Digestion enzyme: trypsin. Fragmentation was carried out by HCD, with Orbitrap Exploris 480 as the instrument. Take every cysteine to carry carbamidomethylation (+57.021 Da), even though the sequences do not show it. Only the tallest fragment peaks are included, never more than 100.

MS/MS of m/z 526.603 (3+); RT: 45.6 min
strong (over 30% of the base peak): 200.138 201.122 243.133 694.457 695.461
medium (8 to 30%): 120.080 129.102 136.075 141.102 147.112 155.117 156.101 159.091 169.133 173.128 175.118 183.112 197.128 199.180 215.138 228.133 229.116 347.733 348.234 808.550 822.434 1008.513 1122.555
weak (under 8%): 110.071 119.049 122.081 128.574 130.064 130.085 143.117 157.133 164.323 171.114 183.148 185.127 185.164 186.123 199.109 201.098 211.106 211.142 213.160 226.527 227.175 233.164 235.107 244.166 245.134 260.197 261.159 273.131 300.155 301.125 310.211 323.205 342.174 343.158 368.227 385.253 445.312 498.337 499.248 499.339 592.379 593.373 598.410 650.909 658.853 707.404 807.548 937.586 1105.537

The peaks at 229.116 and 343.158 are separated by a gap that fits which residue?
The separation is 114.042, consistent with asparagine (N) at residue mass 114.043.

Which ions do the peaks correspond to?
201.122 [a2], 129.102 [y1-H2O], 120.080 [imm F], 159.091 [imm W], 229.116 [b2], 1122.555 [y9], 147.112 [y1], 822.434 [y7], 1008.513 [y8], 592.379 [y5], 260.197 [y2], 130.085 [y1-NH3], 445.312 [y4], 707.404 [y6], 343.158 [b3], 1105.537 [y9-NH3], 342.174 [internal NIN], 211.106 [b2-H2O]

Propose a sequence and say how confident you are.
1. DININWDDFGKLK [99%]

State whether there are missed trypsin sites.
1 (after K11).